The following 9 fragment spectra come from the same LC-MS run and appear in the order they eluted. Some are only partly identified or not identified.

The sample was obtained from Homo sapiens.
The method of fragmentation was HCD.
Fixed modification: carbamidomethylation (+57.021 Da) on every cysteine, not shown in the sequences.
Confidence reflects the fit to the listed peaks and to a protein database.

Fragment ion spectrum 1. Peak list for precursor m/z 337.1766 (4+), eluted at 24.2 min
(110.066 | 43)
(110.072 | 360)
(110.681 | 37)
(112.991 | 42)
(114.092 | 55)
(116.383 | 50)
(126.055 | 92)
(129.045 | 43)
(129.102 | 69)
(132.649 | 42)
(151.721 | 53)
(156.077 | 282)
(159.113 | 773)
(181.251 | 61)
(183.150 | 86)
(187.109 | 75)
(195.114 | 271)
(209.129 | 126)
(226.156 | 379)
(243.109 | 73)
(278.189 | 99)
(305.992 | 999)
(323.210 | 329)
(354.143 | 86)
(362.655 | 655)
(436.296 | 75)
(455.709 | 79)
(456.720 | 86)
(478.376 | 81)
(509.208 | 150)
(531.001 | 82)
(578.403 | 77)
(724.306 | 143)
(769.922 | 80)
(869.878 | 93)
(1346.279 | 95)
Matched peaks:
110.072  Imm-H
156.077  y1+
159.113  internal-SV-CO
187.109  internal-SV
195.114  internal-PP
209.129  b2-NH3+
226.156  b2+
243.109  y2+
323.210  b3+
354.143  y3-H2O+
362.655  y6++
436.296  b4+
455.709  y8++
509.208  y4+
724.306  y6+
Assignment: KPPISVSQHESH
Estimated confidence: confident
Competing matches: nothing close
Formula: C58H92N18O19 | Share of listed intensity explained: 62% | Precursor neutral mass: 1344.677 Da

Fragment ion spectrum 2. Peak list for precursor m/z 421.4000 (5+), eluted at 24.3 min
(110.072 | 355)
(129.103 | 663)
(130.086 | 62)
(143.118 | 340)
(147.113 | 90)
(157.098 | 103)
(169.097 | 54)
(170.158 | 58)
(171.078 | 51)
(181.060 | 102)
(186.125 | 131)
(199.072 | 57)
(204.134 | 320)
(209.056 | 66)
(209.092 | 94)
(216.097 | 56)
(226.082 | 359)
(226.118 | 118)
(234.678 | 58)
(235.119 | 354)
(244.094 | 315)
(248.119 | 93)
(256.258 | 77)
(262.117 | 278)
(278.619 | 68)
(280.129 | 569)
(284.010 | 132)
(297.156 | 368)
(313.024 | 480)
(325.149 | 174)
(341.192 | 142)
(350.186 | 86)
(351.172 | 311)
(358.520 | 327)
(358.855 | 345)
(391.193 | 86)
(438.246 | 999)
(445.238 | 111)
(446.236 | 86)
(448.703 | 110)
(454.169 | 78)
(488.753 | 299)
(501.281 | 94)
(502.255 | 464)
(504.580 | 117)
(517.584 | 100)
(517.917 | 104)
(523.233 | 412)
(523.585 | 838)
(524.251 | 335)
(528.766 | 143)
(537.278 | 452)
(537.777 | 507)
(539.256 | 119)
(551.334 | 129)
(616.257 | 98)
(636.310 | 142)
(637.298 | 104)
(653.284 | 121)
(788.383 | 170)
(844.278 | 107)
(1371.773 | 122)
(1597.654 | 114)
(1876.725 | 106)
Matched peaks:
110.072  Imm-H
129.103  y1-H2O+
130.086  y1-NH3+
147.113  y1+
186.125  y2-H2O+
204.134  y2+
216.097  a2+
226.082  b2-H2O+
244.094  b2+
297.156  y8+++
325.149  b3-H2O+
341.192  y3+
358.520  y10+++
358.855  y10+++ isotope
438.246  y4+
445.238  y8++
488.753  y9++
528.766  y10-NH3++
537.278  y10++
537.777  y10++ isotope
551.334  y5+
636.310  internal-PSSNHI
Assignment: ENVADKN[+0.9840]EEPSSNHIPHGK
Estimated confidence: confident
Competing matches: nothing close
Formula: C87H135N27O34 | Share of listed intensity explained: 47% | Precursor neutral mass: 2101.964 Da

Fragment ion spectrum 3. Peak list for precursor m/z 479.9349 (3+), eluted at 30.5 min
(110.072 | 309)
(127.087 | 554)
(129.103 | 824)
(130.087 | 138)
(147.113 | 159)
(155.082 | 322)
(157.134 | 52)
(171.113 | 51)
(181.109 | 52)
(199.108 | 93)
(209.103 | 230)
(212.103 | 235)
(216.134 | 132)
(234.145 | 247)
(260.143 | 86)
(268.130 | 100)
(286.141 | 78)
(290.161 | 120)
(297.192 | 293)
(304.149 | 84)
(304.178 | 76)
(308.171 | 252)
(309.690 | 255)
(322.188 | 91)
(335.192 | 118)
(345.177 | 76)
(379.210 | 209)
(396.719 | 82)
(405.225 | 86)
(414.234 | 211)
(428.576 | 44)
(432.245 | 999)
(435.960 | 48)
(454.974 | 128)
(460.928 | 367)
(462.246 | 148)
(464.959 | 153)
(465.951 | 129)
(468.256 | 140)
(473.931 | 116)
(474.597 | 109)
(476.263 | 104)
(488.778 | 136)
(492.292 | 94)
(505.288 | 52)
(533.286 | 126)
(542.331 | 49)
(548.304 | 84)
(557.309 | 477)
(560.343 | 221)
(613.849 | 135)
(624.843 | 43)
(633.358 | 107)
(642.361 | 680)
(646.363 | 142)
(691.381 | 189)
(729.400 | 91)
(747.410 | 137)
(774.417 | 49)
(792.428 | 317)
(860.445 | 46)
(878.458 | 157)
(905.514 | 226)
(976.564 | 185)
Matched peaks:
110.072  Imm-H
127.087  a2+
129.103  y1-H2O+
130.087  y1-NH3+
147.113  y1+
155.082  b2+
171.113  internal-GL
181.109  internal-HA-CO
199.108  internal-PT
209.103  internal-HA
212.103  b3+
216.134  y2-H2O+
234.145  y2+
260.143  internal-MK
268.130  internal-PTS-H2O
286.141  internal-PTS
308.171  internal-GLH
322.188  internal-LHA
335.192  y3+
379.210  internal-GLHA
396.719  y7++
405.225  internal-PGLH
414.234  y4-H2O+
428.576  y12+++
432.245  y4+
460.928  y13+++
462.246  b5+
473.931  prec-H2O+++
476.263  internal-PGLHA
488.778  y9++
505.288  a6+
533.286  b6+
542.331  y5-H2O+
548.304  y10-H2O++
557.309  y10++
560.343  y5+
613.849  y11++
633.358  y12-H2O++
642.361  y12++
646.363  b7+
691.381  y6+
729.400  b8-H2O+
747.410  b8+
774.417  y7-H2O+
792.428  y7+
860.445  b9-H2O+
878.458  b9+
905.514  y8+
Assignment: GPGLHAITMKPTSK
Estimated confidence: confident
Competing matches: nothing close
Formula: C63H108N18O18S | Share of listed intensity explained: 83% | Precursor neutral mass: 1436.783 Da

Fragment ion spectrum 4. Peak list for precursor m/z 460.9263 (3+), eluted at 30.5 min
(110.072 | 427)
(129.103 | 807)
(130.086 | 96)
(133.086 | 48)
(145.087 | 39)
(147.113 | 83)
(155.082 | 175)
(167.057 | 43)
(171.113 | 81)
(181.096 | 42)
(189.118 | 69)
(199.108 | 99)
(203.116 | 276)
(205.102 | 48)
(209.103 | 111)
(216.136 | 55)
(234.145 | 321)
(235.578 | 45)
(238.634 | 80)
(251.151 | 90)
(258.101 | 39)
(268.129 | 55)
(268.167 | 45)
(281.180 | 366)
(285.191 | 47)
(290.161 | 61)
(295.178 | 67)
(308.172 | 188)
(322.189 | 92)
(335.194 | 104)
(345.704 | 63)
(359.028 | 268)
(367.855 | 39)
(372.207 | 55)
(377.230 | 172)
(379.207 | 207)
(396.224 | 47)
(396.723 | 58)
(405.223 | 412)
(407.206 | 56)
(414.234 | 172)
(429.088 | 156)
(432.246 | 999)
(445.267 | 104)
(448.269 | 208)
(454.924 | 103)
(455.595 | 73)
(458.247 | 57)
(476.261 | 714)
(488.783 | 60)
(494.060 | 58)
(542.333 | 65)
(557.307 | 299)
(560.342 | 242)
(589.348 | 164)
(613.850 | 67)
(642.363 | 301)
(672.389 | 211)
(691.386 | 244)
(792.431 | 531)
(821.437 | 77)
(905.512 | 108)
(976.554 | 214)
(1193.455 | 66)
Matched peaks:
110.072  Imm-H
129.103  y1-H2O+
130.086  y1-NH3+
147.113  y1+
155.082  b2+
171.113  internal-GL
181.096  internal-PT-H2O
199.108  internal-PT
203.116  b4++
209.103  internal-HA
216.136  y2-H2O+
234.145  y2+
238.634  b5++
251.151  internal-LH
268.167  b3+
295.178  b6++
308.172  internal-GLH
322.189  internal-LHA
335.194  y3+
345.704  b7++
377.230  a4+
379.207  internal-GLHA
396.723  y7++
405.223  b4+
414.234  y4-H2O+
432.246  y4+
448.269  a5+
454.924  prec-H2O+++
458.247  b5-H2O+
476.261  b5+
488.783  y9++
542.333  y5-H2O+
557.307  y10++
560.342  y5+
589.348  b6+
613.850  y11++
642.363  y12++
672.389  b7-H2O+
691.386  y6+
792.431  y7+
821.437  b8+
905.512  y8+
976.554  y9+
Assignment: PGLHAITMKPTSK
Estimated confidence: confident
Competing matches: nothing close
Formula: C61H105N17O17S | Share of listed intensity explained: 83% | Precursor neutral mass: 1379.757 Da

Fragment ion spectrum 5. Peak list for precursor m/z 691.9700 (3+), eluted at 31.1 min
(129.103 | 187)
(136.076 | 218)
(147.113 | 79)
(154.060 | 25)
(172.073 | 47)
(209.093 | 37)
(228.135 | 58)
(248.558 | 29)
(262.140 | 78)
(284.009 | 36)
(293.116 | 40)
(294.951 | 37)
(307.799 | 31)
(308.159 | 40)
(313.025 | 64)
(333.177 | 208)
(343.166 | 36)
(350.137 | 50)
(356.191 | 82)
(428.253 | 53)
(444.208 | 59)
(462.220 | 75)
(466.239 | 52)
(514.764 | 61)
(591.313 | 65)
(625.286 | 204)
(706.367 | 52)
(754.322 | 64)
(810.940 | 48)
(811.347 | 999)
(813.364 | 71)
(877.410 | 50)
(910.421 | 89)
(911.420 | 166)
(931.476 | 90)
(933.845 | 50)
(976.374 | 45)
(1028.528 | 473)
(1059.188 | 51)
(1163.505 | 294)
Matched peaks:
129.103  y1-H2O+
136.076  Imm-Y
147.113  y1+
172.073  internal-NG
262.140  y2+
293.116  internal-EY
333.177  y3+
350.137  internal-ADY
428.253  b4+
444.208  y4-H2O+
462.220  y4+
591.313  b5+
625.286  y5+
754.322  y6+
811.347  y7+
877.410  b8+
910.421  y8+
911.420  y8+ isotope
1163.505  b11+
Assignment: KLADYNGDDGNVGEYEADK as its M+1 isotope
Estimated confidence: likely
Competing matches: KLADYNGDDGN[+0.9840]VGEYEADK, unlikely; KLADYN[+0.9840]GDDGNVGEYEADK, unlikely
Precursor neutral mass: 2072.888 Da (M+1 peak)

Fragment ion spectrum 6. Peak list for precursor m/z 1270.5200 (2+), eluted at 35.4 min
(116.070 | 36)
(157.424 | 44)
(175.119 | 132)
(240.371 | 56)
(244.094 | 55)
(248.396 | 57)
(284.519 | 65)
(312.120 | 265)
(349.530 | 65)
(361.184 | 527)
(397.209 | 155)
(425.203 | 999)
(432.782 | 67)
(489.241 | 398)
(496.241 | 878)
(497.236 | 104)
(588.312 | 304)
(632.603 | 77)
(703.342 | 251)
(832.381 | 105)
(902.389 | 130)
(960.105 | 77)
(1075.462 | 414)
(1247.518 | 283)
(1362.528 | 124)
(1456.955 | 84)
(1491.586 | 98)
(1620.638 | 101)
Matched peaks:
175.119  y1+
244.094  internal-NE
312.120  b3-NH3+
361.184  y3+
425.203  b4-NH3+
489.241  y4+
496.241  b5-NH3+
588.312  y5+
703.342  y6+
832.381  y7+
902.389  b8-NH3+
1075.462  y10+
1247.518  y12+
1362.528  y13+
1491.586  y14+
1620.638  y15+
Assignment: QAELAYNEEEDGDGGEEDVQGER as its M+1 isotope
Estimated confidence: probable
Competing matches: nothing close
Formula: C101H151N29O48 | Share of listed intensity explained: 85% | Precursor neutral mass: 2539.025 Da (M+1 peak)

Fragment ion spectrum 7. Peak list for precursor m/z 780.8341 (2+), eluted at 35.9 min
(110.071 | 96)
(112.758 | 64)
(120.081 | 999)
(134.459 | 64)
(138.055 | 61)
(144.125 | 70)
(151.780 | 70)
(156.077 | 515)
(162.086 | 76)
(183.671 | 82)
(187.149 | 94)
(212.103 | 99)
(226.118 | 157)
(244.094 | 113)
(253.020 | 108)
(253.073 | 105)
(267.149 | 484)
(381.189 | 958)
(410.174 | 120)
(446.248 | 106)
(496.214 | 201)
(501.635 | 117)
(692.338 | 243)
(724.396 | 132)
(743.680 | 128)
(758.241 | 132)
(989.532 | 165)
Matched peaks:
110.071  Imm-H
120.081  Imm-F
156.077  y1+
226.118  internal-PQ
244.094  internal-EN
267.149  a2+
381.189  y3+
410.174  b3+
496.214  y4+
692.338  y6+
Assignment: FFDENESPVDPQH
Estimated confidence: probable
Competing matches: nothing close
Formula: C69H93N17O25 | Share of listed intensity explained: 70% | Precursor neutral mass: 1559.654 Da

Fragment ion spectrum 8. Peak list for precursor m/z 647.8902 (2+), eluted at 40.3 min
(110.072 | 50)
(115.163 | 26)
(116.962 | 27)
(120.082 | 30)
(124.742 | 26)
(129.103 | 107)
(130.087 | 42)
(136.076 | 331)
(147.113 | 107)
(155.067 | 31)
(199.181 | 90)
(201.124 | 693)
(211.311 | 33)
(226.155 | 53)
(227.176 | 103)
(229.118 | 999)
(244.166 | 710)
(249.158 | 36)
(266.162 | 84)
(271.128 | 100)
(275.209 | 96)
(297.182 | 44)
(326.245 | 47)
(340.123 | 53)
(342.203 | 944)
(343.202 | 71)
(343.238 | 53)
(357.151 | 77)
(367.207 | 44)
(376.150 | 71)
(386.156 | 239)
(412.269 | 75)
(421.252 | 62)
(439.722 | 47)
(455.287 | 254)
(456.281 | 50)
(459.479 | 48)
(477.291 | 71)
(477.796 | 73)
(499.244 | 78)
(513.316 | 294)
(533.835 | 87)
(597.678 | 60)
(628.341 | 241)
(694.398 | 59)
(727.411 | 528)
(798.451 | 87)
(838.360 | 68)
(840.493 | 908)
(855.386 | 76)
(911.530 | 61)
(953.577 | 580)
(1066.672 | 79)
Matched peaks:
110.072  Imm-H
129.103  y1-H2O+
130.087  y1-NH3+
147.113  y1+
199.181  internal-LL-CO
201.124  a2+
227.176  internal-LL
229.118  b2+
266.162  internal-HK
275.209  y2+
326.245  internal-LLV
342.203  b3+
367.207  internal-THK
412.269  y3+
455.287  b4+
477.291  y8++
477.796  y8++ isotope
513.316  y4+
533.835  y9++
628.341  y5+
727.411  y6+
840.493  y7+
953.577  y8+
1066.672  y9+
Assignment: DLLLLVDTHKK
Estimated confidence: confident
Competing matches: nothing close
Formula: C59H103N15O17 | Share of listed intensity explained: 71% | Precursor neutral mass: 1293.766 Da

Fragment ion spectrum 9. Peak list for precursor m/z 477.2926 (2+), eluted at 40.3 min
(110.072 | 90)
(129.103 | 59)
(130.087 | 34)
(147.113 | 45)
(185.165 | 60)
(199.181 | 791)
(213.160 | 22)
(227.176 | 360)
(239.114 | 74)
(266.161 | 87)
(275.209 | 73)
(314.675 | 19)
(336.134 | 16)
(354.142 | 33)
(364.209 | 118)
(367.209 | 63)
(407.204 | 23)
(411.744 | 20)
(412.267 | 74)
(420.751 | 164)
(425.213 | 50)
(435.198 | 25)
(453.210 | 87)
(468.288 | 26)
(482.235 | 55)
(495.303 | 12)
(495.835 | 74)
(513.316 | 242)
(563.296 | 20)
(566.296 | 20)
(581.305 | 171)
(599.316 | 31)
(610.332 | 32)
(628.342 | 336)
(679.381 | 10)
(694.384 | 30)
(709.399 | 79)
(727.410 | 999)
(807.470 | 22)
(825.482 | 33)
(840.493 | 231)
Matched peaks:
110.072  Imm-H
129.103  y1-H2O+
130.087  y1-NH3+
147.113  y1+
185.165  internal-LV-CO
199.181  a2+
213.160  internal-LV
227.176  b2+
239.114  internal-TH
266.161  internal-HK
275.209  y2+
314.675  y5++
336.134  internal-DTH-H2O
354.142  internal-DTH
364.209  y6++
367.209  internal-THK
411.744  y7-H2O++
412.267  y3+
420.751  y7++
453.210  internal-VDTH
468.288  prec-H2O++
482.235  internal-DTHK
495.303  y4-H2O+
513.316  y4+
610.332  y5-H2O+
628.342  y5+
679.381  b6+
709.399  y6-H2O+
727.410  y6+
807.470  b7+
840.493  y7+
Assignment: LLVDTHKK
Estimated confidence: confident
Competing matches: nothing close
Formula: C43H76N12O12 | Share of listed intensity explained: 90% | Precursor neutral mass: 952.571 Da